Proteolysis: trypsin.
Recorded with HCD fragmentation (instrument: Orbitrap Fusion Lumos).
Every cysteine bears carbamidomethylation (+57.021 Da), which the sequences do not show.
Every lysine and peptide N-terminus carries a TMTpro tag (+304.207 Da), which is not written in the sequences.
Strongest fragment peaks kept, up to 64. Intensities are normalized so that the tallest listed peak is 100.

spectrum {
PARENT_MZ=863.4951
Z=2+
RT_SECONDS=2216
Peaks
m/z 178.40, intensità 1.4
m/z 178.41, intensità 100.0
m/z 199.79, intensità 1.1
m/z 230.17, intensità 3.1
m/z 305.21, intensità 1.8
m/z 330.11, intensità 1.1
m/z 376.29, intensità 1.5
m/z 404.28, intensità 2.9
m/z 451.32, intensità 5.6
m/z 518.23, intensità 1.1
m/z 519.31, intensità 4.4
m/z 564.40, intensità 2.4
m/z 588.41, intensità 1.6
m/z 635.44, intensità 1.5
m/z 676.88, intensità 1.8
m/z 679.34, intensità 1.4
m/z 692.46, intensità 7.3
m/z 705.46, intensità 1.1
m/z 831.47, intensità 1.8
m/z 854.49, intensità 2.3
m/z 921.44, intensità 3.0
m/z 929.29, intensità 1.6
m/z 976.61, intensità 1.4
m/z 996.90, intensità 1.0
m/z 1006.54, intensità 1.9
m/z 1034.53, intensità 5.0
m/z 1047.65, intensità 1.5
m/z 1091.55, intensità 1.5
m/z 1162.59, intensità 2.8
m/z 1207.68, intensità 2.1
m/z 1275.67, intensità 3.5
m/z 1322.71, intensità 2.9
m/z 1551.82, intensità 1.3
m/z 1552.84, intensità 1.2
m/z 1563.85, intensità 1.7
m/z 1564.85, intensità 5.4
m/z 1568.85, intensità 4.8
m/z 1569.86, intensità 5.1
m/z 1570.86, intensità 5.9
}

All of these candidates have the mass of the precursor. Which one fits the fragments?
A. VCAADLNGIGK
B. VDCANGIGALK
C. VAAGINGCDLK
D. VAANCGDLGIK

B. Series b and y, matched ions: 4 for A, 16 for B, 6 for C and 6 for D.

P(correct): 0.99
Peak identities: 305.21: cleaved tag, 376.29: a1, 404.28: b1, 451.32: y1, 519.31: b2, 564.40: y2, 635.44: y3, 679.34: b3, 692.46: y4, 854.49: parent-H2O²⁺, 921.44: b6, 976.61: y7, 1006.54: a7, 1034.53: b7, 1047.65: y8, 1091.55: b8, 1162.59: b9, 1207.68: y9, 1275.67: b10, 1322.71: y10